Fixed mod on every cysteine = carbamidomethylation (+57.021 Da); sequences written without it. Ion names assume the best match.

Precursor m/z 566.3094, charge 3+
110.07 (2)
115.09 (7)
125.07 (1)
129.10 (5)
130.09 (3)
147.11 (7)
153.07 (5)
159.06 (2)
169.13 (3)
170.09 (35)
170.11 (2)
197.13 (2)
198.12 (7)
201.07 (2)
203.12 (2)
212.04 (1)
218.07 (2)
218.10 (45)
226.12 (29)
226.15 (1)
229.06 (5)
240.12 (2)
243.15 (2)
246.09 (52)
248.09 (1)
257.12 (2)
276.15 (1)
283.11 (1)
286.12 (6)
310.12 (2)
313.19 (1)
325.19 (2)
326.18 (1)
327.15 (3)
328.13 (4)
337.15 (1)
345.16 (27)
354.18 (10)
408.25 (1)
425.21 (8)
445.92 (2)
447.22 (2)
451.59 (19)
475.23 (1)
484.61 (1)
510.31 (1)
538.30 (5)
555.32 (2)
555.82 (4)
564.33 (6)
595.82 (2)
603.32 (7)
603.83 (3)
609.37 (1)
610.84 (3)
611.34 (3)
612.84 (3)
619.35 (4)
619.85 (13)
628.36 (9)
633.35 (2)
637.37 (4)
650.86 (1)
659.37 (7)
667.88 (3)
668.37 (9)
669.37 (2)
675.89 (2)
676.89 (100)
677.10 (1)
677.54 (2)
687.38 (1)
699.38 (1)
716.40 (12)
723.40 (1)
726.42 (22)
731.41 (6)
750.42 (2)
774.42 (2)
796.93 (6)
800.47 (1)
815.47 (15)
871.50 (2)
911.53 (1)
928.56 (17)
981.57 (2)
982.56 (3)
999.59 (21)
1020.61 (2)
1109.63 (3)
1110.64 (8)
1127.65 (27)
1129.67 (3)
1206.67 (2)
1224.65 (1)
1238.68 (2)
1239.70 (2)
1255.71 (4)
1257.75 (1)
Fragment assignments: 147.11 (y1 +K); 276.15 (y2 +E); 447.22 (y4 +NG); 603.32 (y5 +R); 716.40 (y6 +I); 815.47 (y7 +V); 928.56 (y8 +L); 999.59 (y9 +A); 1127.65 (y10 +Q); 564.33 (y10^2+); 1255.71 (y11 +Q); 628.36 (y11^2+); 676.89 (y12^2+ +P); 451.59 (y12^3+); 726.42 (y13^2+ +V); 484.61 (y13^3+); 246.09 (b2 +NM); 345.16 (b3 +V); 129.10 (y1-H2O); 130.09 (y1-NH3); 699.38 (y6-NH3); 911.53 (y8-NH3); 982.56 (y9-NH3); 1109.63 (y10-H2O); 555.32 (y10-H2O^2+); 555.82 (y10-NH3^2+); 1238.68 (y11-NH3); 619.35 (y11-H2O^2+); 619.85 (y11-NH3^2+); 667.88 (y12-H2O^2+); 668.37 (y12-NH3^2+); 229.06 (b2-NH3); 327.15 (b3-H2O); 328.13 (b3-NH3); 218.10 (a2); 169.13 (internal VP-CO); 197.13 (internal VP); 198.12 (internal PQ-CO); 226.12 (internal PQ); 257.12 (internal QQ); 313.19 (internal QAL); 325.19 (internal VPQ); 354.18 (internal PQQ); 425.21 (internal PQQA); 538.30 (internal PQQAL); 637.37 (internal PQQALV)
Peptide call: NMVPQQALVIRNGEK - secure, 99%
Modified residues: none | Calculated mass: 1695.9090 Da | Precursor mass error: -1.6 ppm | Explained intensity: 77% | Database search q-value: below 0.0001 | Residues the ladder does not order: N1-M2, N12-G13

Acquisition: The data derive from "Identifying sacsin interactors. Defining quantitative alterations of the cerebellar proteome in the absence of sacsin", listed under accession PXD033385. Species in the dataset: Homo sapiens and Mus musculus. Sample conditions: strain: C57BL/6; material: cerebellum; genotype: wild type; extract: whole tissue lysate (8 M urea); method: Orbitrap Exploris 480. Cleavage enzyme: trypsin. The technique used to fragment the peptides was HCD.